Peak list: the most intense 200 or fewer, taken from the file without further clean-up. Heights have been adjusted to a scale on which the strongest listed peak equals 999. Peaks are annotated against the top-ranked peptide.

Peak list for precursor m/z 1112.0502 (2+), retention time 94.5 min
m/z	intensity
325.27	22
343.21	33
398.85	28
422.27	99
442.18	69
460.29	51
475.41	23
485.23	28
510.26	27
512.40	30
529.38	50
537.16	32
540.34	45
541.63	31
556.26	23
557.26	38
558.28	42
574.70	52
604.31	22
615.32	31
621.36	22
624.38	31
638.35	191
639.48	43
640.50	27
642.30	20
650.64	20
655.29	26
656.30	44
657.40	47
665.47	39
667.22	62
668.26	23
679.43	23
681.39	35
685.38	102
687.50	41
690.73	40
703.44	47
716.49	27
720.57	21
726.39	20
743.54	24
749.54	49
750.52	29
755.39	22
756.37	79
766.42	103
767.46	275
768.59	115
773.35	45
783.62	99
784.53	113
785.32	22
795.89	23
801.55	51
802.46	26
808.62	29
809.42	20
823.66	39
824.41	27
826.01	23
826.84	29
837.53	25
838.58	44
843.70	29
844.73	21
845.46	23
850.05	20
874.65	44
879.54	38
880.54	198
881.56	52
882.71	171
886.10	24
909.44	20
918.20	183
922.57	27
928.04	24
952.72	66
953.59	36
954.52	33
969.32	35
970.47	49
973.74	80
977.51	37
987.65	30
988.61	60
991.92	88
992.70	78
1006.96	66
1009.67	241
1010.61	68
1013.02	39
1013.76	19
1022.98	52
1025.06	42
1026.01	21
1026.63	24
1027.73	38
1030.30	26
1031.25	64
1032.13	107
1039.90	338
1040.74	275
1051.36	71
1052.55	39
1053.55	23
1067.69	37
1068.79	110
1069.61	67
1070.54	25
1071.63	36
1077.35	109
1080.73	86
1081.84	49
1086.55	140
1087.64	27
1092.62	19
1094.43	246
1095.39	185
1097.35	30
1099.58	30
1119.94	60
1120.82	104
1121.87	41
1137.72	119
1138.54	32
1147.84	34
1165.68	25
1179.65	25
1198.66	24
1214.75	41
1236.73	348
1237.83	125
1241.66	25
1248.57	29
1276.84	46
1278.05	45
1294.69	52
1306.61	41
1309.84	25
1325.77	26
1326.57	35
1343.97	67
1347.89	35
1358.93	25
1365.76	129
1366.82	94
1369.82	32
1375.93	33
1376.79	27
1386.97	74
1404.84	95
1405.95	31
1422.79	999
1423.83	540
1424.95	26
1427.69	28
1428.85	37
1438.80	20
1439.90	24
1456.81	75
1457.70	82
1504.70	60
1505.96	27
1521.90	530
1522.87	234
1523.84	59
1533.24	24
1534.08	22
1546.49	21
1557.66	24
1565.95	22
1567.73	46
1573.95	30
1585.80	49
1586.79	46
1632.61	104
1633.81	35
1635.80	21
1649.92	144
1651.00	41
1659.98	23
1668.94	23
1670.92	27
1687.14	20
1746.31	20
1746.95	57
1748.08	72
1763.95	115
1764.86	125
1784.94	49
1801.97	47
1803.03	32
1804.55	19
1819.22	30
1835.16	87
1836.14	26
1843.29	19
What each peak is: 422.27 y3, 638.35 y5, 767.46 y6, 880.54 y7, 1009.67 y8, 1137.72 y9, 1236.73 y10, 1365.76 y11, 1422.79 y12, 1521.90 y13, 1649.92 y14, 1763.95 y15, 882.71 y15++, 1835.16 y16, 918.20 y16++, 1039.90 y18++, 1068.79 y19++, 460.29 b5, 801.55 b8, 1086.55 b11, 1456.81 b14, 1585.80 b15, 1801.97 b17, 621.36 y5-NH3, 1404.84 y12-H2O, 1746.95 y15-NH3, 442.18 b5-H2O, 556.26 b6-H2O, 557.26 b6-NH3, 685.38 b7-NH3, 784.53 b8-NH3, 970.47 b10-NH3, 1325.77 b13-H2O, 1438.80 b14-H2O, 1668.94 b16-H2O, 1784.94 b17-NH3, 639.48 y5 iso1, 768.59 y6 iso1, 802.46 b8 iso1, 881.56 y7 iso1, 1010.61 y8 iso1, 1087.64 b11 iso1, 1138.54 y9 iso1, 1237.83 y10 iso1, 1366.82 y11 iso1, 1405.95 y12-H2O iso1, 1423.83 y12 iso1, 1457.70 b14 iso1, 1522.87 y13 iso1, 1586.79 b15 iso1, 1651.00 y14 iso1, 1748.08 y15-NH3 iso1, 1764.86 y15 iso1, 1803.03 b17 iso1, 1836.14 y16 iso1
Candidate: SGPFANQVGEVQEIETDKFK (99%)
Modified residues: none | Theoretical neutral mass: 2222.0855 Da | Mass error: +0.1 ppm | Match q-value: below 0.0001 | From protein: Transcription termination/antitermination protein NusG (nusG, P0C1S3) | Taxon: Staphylococcus aureus | Neutral mass: 2222.086 Da | Stretches of unproven order: P3-F4, T16-D17, K18-K20

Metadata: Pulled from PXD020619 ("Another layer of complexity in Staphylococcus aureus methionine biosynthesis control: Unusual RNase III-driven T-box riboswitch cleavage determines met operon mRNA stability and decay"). Sample species: Staphylococcus aureus subsp. aureus str. Newman. Digestion was done with trypsin. Peptides were fragmented with CID. MS2 resolution: low (0.5 m/z tolerance).